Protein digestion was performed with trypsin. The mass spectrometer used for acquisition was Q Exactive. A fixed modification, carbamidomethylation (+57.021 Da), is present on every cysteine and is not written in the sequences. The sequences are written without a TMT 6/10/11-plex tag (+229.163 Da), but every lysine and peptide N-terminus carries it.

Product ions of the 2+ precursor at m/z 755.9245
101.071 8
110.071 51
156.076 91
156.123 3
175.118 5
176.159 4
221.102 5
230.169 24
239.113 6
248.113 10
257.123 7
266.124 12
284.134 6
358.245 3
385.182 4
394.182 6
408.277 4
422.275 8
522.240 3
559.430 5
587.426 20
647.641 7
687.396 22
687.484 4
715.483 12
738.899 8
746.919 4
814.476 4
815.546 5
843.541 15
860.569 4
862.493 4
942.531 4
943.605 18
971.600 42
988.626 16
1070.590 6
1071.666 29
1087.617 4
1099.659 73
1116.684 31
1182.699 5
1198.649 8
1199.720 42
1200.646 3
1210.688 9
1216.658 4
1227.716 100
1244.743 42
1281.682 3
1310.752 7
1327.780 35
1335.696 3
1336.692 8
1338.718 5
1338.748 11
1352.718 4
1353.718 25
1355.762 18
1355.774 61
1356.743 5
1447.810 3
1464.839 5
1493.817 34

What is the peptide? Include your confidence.
KQQQQQQH
How sure: high

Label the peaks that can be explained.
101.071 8 imm Q
110.071 51 imm H
156.076 91 y1
156.123 3 n/a
175.118 5 n/a
176.159 4 n/a
221.102 5 n/a
230.169 24 cleaved tag
239.113 6 n/a
248.113 10 n/a
257.123 7 int. QQ
266.124 12 y2-H2O
284.134 6 y2
358.245 3 n/a
385.182 4 int. QQQ
394.182 6 y3-H2O
408.277 4 n/a
422.275 8 n/a
522.240 3 y4-H2O
559.430 5 a1
587.426 20 b1
647.641 7 n/a
687.396 22 n/a
687.484 4 a2
715.483 12 b2
738.899 8 n/a
746.919 4 precursor-H2O^2+
814.476 4 n/a
815.546 5 a3
843.541 15 b3
860.569 4 n/a
862.493 4 n/a
942.531 4 n/a
943.605 18 a4
971.600 42 b4
988.626 16 n/a
1070.590 6 n/a
1071.666 29 a5
1087.617 4 n/a
1099.659 73 b5
1116.684 31 n/a
1182.699 5 n/a
1198.649 8 n/a
1199.720 42 a6
1200.646 3 n/a
1210.688 9 b6-NH3
1216.658 4 n/a
1227.716 100 b6
1244.743 42 n/a
1281.682 3 n/a
1310.752 7 n/a
1327.780 35 a7
1335.696 3 n/a
1336.692 8 n/a
1338.718 5 n/a
1338.748 11 b7-NH3
1352.718 4 n/a
1353.718 25 n/a
1355.762 18 n/a
1355.774 61 b7
1356.743 5 n/a
1447.810 3 n/a
1464.839 5 n/a
1493.817 34 n/a